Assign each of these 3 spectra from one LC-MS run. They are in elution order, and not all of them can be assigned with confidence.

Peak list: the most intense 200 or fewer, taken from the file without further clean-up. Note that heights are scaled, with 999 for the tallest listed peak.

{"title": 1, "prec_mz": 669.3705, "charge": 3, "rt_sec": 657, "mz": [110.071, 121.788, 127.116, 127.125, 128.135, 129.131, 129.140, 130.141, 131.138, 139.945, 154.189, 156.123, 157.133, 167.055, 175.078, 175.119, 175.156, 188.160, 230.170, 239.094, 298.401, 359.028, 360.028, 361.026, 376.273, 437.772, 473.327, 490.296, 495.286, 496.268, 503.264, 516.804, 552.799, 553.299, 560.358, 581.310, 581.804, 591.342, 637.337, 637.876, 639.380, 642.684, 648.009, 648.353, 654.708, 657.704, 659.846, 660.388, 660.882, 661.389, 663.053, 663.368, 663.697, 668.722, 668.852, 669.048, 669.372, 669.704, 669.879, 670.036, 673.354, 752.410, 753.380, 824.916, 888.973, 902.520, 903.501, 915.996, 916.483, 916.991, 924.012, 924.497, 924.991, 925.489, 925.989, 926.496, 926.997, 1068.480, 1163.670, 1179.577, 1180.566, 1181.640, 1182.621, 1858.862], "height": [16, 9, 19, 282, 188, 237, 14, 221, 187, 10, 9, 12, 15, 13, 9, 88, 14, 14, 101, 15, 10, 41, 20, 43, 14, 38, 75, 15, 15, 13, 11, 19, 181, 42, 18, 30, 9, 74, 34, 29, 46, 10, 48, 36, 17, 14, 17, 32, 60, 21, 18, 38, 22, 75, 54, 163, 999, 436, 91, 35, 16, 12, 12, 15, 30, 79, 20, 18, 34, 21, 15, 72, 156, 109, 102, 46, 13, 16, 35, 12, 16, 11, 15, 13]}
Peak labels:
ion	m/z
tag reporter	127.13
tag reporter	128.14
tag reporter	129.13
tag reporter	129.14
tag reporter	130.14
tag reporter	131.14
tag ion	230.17
y1+	376.27
y2+	473.33
b5++	495.29
b3+	503.26
b6++	552.80
b6++ 13C	553.30
y3+	560.36
b7++	581.31
prec-H2O+++	663.37
prec-H2O+++ 13C	663.70
prec+++	669.37
prec+++ 13C	669.70
prec+++ 13C2	670.04
b9++	673.35
y7+	902.52
Possible identities:
1. [+229.1629]-GSEEK[+229.1629]DGPSTSPK[+229.1629] - very likely
Source protein: PH-interacting protein (PHIP, F1NXP9)

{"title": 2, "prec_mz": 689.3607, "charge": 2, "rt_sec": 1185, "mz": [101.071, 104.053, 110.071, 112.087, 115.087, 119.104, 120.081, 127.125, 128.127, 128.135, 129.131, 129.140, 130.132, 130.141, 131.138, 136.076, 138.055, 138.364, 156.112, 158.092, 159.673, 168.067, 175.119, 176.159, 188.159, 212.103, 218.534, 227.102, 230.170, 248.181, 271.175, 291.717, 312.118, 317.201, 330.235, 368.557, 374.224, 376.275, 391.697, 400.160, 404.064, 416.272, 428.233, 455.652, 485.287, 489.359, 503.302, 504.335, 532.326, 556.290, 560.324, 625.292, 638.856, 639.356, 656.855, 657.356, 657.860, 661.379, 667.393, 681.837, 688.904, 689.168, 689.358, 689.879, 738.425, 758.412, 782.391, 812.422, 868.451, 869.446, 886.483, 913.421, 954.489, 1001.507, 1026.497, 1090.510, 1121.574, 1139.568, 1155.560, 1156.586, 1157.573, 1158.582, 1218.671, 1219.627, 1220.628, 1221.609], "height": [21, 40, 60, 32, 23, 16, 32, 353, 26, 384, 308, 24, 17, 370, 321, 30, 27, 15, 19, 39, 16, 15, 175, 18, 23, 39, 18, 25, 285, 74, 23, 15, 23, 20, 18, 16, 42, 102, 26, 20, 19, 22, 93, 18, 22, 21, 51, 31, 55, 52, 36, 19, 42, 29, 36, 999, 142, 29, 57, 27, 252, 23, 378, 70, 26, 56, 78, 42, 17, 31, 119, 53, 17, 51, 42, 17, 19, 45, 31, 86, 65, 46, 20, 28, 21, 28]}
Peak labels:
ion	m/z
imm(Q)	101.07
imm(M)	104.05
imm(R-NH3)	112.09
tag reporter	127.13
tag reporter	128.13
tag reporter	128.14
tag reporter	129.13
tag reporter	129.14
tag reporter	130.13
tag reporter	130.14
tag reporter	131.14
y1-NH3+	158.09
y1+	175.12
tag ion	230.17
y2-NH3+	271.18
b2-CH4SO+	428.23
y4+	532.33
b3-CH4SO+	556.29
prec-CH4SO++	657.36
prec-CH4SO++ 13C	657.86
prec++	689.36
b5-CH4SO+	782.39
y7-NH3+	869.45
y7+	886.48
b6-CH4SO+	913.42
y8+	1001.51
b7+	1090.51
Possible identities:
1. [+229.1629]-M[+15.9949]DQPEMILR - very likely
Source protein: S-adenosyl-L-methionine-dependent tRNA 4-demethylwyosine synthase TYW1 (TYW1, A0A8V1AKM0)

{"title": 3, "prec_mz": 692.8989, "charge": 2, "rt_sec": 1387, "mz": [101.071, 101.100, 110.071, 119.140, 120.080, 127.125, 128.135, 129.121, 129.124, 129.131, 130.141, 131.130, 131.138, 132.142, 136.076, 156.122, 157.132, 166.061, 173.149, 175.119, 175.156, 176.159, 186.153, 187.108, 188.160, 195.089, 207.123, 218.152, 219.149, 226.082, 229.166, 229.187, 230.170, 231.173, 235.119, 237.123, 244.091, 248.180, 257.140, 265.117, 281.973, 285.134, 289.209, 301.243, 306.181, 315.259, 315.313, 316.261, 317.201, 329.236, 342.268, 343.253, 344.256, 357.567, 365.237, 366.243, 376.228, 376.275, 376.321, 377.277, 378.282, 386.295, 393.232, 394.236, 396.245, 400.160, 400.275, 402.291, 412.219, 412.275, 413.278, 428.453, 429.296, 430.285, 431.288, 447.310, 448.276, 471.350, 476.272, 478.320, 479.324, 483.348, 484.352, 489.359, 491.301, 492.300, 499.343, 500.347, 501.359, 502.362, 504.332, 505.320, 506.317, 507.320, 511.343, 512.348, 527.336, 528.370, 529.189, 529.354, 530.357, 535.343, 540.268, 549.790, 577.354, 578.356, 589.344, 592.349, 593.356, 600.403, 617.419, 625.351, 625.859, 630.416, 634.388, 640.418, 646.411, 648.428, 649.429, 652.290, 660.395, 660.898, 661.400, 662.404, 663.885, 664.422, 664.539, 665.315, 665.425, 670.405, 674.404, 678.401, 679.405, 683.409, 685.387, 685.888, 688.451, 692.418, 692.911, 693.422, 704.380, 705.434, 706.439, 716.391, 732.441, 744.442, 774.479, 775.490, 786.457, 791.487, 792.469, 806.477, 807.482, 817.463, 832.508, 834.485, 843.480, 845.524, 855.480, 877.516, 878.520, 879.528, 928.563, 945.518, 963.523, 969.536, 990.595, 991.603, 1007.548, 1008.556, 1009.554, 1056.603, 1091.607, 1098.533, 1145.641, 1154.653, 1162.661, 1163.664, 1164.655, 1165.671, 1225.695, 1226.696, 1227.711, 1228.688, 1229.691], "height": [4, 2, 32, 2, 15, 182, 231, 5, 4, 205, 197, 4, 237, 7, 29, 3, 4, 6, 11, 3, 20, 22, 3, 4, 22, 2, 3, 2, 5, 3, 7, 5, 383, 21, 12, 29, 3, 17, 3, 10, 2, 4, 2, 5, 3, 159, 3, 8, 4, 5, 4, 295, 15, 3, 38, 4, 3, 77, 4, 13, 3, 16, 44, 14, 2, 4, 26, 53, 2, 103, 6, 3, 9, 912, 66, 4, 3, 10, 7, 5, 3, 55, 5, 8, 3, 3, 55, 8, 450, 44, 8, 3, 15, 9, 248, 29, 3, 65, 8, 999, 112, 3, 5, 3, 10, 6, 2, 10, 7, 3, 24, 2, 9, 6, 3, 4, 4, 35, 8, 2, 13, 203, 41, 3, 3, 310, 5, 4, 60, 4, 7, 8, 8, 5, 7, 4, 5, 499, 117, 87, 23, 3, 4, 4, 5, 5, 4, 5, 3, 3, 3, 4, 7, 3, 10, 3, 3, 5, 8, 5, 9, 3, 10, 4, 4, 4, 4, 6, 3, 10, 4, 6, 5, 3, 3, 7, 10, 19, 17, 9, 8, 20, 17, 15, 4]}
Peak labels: none
Possible identities: not identified

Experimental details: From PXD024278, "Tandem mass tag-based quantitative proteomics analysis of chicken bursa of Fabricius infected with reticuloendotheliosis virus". Sampled organism(s): Gallus gallus. Sample conditions: strain: specific-pathogen-free chicken; material: bursa of Fabricius; fraction: 5. Proteins were digested with trypsin. Fragmentation was carried out by HCD, with Q Exactive Plus as the instrument.